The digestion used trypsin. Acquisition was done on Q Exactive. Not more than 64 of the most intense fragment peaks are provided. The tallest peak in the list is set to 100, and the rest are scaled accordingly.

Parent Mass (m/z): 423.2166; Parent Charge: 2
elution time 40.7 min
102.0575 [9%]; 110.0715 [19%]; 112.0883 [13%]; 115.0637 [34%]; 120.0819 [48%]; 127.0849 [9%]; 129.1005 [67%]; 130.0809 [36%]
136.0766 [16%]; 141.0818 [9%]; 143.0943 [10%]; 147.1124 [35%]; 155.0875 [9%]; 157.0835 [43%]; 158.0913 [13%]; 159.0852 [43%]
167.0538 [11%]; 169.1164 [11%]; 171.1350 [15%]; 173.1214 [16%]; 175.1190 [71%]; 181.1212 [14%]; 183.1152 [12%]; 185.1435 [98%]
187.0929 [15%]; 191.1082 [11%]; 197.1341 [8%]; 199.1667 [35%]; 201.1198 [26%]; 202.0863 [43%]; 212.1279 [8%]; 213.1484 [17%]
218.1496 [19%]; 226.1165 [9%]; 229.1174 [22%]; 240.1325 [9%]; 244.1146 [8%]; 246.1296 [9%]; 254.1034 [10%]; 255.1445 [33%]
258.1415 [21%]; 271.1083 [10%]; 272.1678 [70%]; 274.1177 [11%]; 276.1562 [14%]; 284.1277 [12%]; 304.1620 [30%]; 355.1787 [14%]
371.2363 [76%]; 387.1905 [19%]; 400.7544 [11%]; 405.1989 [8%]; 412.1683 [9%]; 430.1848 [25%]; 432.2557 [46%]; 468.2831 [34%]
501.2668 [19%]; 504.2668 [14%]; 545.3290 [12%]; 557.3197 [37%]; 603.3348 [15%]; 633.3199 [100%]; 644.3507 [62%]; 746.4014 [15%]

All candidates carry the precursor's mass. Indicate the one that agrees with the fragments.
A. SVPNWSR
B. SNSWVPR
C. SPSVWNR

It's B: SNSWVPR. b and y ions with a match: 1 for A, 6 for B and 1 for C.

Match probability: 98%
Peak annotations: immonium R-NH3 112.0883; y1-NH3 158.0913; y1 175.1190; b2 202.0863; y2-NH3 255.1445; b3-H2O 271.1083; y2 272.1678; y3 371.2363; y4 557.3197; y5 644.3507